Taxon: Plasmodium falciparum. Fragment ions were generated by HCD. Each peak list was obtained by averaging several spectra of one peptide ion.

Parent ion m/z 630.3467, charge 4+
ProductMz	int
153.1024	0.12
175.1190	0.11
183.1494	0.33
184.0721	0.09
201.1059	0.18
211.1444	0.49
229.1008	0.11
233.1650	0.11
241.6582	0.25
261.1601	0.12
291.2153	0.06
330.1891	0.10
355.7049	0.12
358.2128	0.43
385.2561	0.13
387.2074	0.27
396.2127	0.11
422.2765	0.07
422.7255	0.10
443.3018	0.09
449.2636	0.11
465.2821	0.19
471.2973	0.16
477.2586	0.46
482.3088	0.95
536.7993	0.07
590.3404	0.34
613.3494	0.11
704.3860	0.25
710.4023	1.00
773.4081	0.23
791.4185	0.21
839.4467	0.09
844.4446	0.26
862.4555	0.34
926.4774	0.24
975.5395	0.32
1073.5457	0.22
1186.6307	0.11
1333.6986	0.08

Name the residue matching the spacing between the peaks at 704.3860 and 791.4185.
The spacing comes out at 87.0325. That corresponds to serine (S), residue mass 87.0320.

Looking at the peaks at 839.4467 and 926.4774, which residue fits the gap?
gap=87.0307; residue=serine (S); residue mass=87.0320

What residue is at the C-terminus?
Arginine, symbol R.

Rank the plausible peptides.
(itraq4)-NAFINSALPLFLFSEPMPPLR
Confidence: secure, 99%
Other possibilities: n/a

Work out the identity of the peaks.
175.1190  y1+
385.2561  y3+
482.3088  y4+
241.6582  y4++
613.3494  y5+
710.4023  y6+
355.7049  y6++
839.4467  y7+
926.4774  y8+
1073.5457  y9+
1186.6307  y10+
1333.6986  y11+
330.1891  b2+
477.2586  b3+
590.3404  b4+
704.3860  b5+
791.4185  b6+
862.4555  b7+
975.5395  b8+
465.2821  y4-NH3+
773.4081  b6-H2O+
844.4446  b7-H2O+
449.2636  a3+
183.1494  internal LP-CO
201.1059  internal PM-CO
211.1444  internal LP
229.1008  internal PM
233.1650  internal FI-CO
261.1601  internal FI
358.2128  internal PLF
471.2973  internal LPLF

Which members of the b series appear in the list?
b2, b3, b4, b5, b6, b7 and b8.

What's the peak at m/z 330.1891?
The signal at m/z 330.1891 corresponds to b2+, namely the first 2 residues (NA), charge 1+.

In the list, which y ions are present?
y1, y3, y4, y5, y6, y7, y8, y9, y10 and y11.